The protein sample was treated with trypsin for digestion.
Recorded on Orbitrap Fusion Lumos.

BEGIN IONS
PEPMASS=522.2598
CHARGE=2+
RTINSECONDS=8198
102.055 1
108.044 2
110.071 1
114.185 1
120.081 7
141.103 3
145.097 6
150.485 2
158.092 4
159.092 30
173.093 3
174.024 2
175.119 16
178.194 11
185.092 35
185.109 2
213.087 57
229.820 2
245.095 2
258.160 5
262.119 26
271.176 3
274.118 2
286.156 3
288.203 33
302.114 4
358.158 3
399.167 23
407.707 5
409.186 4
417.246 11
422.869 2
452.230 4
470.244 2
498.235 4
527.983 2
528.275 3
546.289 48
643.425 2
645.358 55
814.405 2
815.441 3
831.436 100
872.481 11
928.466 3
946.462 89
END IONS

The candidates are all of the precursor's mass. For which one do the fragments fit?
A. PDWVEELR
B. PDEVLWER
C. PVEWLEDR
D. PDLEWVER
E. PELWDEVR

Candidate A: PDWVEELR. Count the b and y ions that match: 10 for A, 4 for B, 2 for C, 4 for D and 2 for E.

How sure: 99%
Fragment assignments:
y1: 175.119
y2: 288.203
y3: 417.246
y4: 546.289
y5: 645.358
y6: 831.436
y7: 946.462
b2: 213.087
b3: 399.167
b4: 498.235
y1-NH3: 158.092
y2-NH3: 271.176
y4-H2O: 528.275
y6-NH3: 814.405
y6-NH3 2+: 407.707
a2: 185.092
a4: 470.244
int WV-CO: 258.160
int DW-CO: 274.118
int WV: 286.156
int DW: 302.114
imm. E: 102.055
imm. W: 159.092